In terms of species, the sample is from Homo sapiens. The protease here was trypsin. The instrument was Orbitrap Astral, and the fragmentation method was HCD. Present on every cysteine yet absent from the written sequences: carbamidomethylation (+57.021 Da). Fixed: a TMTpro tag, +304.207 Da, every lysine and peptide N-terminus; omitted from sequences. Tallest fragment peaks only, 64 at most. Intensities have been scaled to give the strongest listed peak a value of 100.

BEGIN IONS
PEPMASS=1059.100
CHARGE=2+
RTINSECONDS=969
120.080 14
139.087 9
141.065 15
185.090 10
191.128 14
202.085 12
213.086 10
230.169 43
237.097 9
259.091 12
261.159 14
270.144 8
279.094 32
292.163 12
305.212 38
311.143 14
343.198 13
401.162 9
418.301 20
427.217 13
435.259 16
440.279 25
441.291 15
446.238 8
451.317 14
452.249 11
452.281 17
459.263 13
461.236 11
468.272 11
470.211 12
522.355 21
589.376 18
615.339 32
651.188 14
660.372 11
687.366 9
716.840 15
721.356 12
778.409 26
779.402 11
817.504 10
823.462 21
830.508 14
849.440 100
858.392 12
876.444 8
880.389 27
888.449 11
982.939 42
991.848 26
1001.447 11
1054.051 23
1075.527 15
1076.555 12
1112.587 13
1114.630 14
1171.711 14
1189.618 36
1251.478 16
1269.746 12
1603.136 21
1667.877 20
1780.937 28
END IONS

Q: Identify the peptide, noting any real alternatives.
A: YFYAPELLFFAK
Confidence in the match: almost certain

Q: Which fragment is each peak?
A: 120.080 Imm-F, 305.212 intact tag, 440.279 a(1)+, 451.317 y(1)+, 468.272 b(1)+, 522.355 y(2)+, 615.339 b(2)+, 778.409 b(3)+, 849.440 b(4)+, 1075.527 b(6)+, 1171.711 y(7)+

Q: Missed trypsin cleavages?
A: Zero missed sites.

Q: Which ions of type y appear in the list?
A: y1, y2 and y7.

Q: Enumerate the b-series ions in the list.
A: b1, b2, b3, b4 and b6.

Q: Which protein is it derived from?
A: Albumin (ALB, P02768), residues 172 to 183.